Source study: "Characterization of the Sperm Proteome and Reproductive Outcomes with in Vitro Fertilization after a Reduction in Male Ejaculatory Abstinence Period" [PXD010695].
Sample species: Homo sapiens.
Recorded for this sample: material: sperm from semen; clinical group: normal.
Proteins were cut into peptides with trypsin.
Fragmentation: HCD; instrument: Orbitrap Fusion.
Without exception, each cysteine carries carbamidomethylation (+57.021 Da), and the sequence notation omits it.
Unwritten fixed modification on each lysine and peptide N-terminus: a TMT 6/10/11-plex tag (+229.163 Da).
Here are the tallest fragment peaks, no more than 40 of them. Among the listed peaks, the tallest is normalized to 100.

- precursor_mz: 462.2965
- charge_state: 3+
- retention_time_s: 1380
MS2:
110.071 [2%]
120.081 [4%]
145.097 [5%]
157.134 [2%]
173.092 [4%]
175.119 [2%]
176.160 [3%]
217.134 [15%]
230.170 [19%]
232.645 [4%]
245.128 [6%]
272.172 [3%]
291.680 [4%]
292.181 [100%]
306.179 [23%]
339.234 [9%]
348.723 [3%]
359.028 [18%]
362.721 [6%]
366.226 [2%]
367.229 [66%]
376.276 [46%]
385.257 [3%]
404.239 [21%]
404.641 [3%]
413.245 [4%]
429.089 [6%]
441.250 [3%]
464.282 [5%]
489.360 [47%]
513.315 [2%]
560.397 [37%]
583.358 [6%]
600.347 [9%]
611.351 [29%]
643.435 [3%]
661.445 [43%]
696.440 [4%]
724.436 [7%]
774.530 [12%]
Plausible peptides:
1. HPFLTALK | 99%
Modifications: only the fixed ones
Formula: C61[13C]8H111N13[15N]2O14
Calculated mass: 1383.8644 Da
Share of listed intensity explained: 72%
Backbone bonds with an ion: 7 of 7
Precursor neutral mass: 1383.868 Da
Residues the ladder does not order: none
Ion assignments:
367.229	b1
489.360	y2
376.276	y1
661.445	y4
560.397	y3
611.351	b3
306.179	b3++
404.239	b5-H2O++
230.170	cleaved tag
217.134	internal PF-CO
774.530	y5
339.234	a1
724.436	b4
245.128	internal PF
583.358	a3
362.721	b4++
145.097	internal TA-CO
464.282	b2
232.645	b2++
696.440	a4
413.245	b5++
120.081	immonium F
173.092	internal TA
643.435	y4-H2O
110.071	immonium H